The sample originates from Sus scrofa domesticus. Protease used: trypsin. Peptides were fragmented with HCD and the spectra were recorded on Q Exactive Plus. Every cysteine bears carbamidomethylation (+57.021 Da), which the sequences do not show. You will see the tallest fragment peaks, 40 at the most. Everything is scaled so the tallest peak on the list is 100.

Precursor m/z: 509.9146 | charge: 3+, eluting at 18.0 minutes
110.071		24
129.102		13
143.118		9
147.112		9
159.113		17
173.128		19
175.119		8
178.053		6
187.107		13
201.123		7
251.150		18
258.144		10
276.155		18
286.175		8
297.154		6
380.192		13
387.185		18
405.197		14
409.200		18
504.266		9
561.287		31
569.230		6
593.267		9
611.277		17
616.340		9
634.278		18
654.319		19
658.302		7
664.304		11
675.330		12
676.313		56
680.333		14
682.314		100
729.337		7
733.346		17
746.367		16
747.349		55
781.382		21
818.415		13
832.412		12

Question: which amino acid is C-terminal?
Lysine, symbol K.

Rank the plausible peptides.
LHESSGAVAN[+0.9840]GVEEK (probable)

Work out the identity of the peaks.
imm H at 110.071, y1-H2O at 129.102, y1 at 147.112, b2 at 251.150, y2-H2O at 258.144, y2 at 276.155, b3 at 380.192, y3-H2O at 387.185, y3 at 405.197, y4 at 504.266, y5 at 561.287, b6-H2O at 593.267, b6 at 611.277, a7 at 654.319, y6-H2O at 658.302, b7-H2O at 664.304, y6 at 676.313, b7 at 682.314, y7-H2O at 729.337, y7 at 747.349, b8 at 781.382

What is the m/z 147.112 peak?
At m/z 147.112 the ion is y1, which denotes the last residue (K), charge 1+.

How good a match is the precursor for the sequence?
Taking 509.9144 as the calculated m/z, the error equals +0.5 ppm.

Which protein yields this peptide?
Septin-9 isoform b (A0A480MI58), residues 735 to 749; it is shared, with other genes numbering 12.

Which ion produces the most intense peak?
The ion observed at m/z 682.314 is b7. It represents the first 7 residues (LHESSGA), charge 1+.